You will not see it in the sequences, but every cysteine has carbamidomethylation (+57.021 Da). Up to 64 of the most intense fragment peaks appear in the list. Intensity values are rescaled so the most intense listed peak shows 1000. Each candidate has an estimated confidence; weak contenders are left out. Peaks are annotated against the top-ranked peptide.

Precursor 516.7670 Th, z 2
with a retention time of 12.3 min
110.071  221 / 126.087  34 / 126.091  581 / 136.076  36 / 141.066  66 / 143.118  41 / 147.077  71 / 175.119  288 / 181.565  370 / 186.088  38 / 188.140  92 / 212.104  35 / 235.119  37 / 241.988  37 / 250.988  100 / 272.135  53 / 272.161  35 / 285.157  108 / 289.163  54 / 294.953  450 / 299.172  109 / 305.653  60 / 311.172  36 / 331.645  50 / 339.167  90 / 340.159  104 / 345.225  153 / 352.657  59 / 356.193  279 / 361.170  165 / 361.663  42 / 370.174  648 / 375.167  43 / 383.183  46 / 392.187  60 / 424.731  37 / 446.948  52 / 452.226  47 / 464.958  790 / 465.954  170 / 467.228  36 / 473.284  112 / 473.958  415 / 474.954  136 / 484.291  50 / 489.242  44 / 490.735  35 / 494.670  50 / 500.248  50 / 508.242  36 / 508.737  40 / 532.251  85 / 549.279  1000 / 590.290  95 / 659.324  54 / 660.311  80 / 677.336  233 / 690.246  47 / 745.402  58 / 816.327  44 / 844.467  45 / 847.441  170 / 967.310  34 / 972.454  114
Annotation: imm K(ac)-NH3 126.091 | imm Y 136.076 | imm K(ac) 143.118 | y1 175.119 | b2 186.088 | y2-NH3 272.135 | y2 289.163 | b3 356.193 | internal-PYN 375.167 | y3 452.226 | b4-NH3 467.228 | y4-NH3 532.251 | y4 549.279 | y5-NH3 660.311 | y5 677.336 | y6 847.441
Best candidate: ANK(ac)QPYNR
Certainty: very high, 99%
Mods: acetylation on K3
Formula: C44H69N15O14
Calculated mass: 1031.5148 Da
Precursor error: +4.5 ppm
Cleavages seen: 6 of 7
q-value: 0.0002
Protein match: Protein PBP4 (PBP4, Q07362)
Residues: 108-115
Measured neutral mass: 1031.519 Da
Residues the ladder does not order: A1-N2

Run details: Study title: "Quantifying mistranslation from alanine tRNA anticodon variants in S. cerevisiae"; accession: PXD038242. Taxon: Saccharomyces cerevisiae. Sample conditions: material: cells; medium: medium lacking leucine and uracil. Digestion protease: trypsin. Fragment spectra were generated by HCD and measured on Orbitrap Eclipse.